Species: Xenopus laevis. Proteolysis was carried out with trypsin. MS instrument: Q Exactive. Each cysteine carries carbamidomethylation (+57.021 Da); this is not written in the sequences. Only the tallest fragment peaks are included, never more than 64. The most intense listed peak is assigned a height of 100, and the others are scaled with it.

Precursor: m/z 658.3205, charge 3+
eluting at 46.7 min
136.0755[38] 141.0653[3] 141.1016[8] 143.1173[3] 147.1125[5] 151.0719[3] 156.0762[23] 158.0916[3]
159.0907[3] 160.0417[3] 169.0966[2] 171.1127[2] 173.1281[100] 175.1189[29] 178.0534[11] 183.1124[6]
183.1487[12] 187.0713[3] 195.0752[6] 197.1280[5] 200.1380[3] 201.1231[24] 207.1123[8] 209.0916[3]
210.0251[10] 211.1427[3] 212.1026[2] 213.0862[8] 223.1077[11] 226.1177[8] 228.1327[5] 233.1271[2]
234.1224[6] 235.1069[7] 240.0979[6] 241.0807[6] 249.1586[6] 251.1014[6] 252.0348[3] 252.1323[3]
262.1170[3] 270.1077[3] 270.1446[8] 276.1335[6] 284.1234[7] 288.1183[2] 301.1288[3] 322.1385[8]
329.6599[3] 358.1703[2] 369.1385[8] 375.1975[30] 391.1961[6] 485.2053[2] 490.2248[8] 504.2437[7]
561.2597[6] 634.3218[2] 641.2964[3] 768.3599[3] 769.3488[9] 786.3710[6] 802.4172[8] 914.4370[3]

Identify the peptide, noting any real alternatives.
SLSYAYINFQQPADAER (99%)

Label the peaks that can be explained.
136.0755  imm Y
141.1016  internal-PA-CO
158.0916  y1-NH3
169.0966  internal-PA
173.1281  a2
175.1189  y1
183.1124  b2-H2O
187.0713  internal-AD
200.1380  internal-IN-CO
201.1231  b2
207.1123  internal-YA-CO
223.1077  internal-SY-CO
226.1177  internal-QP
228.1327  internal-IN
234.1224  internal-NF-CO
235.1069  internal-YA
251.1014  internal-SY
262.1170  internal-NF
270.1446  b3-H2O
276.1335  internal-FQ
284.1234  internal-PAD
322.1385  internal-SYA
329.6599  y6++
358.1703  y3-NH3
375.1975  y3
391.1961  internal-YIN
485.2053  internal-SYAY
490.2248  y4
504.2437  b5-H2O
561.2597  y5
768.3599  y7-H2O
769.3488  y7-NH3
786.3710  y7
914.4370  y8

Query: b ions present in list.
b2.

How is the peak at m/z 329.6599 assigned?
You are looking at y6++ at m/z 329.6599, which corresponds to the last 6 residues (PADAER), charge 2+.

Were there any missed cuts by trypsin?
None were missed.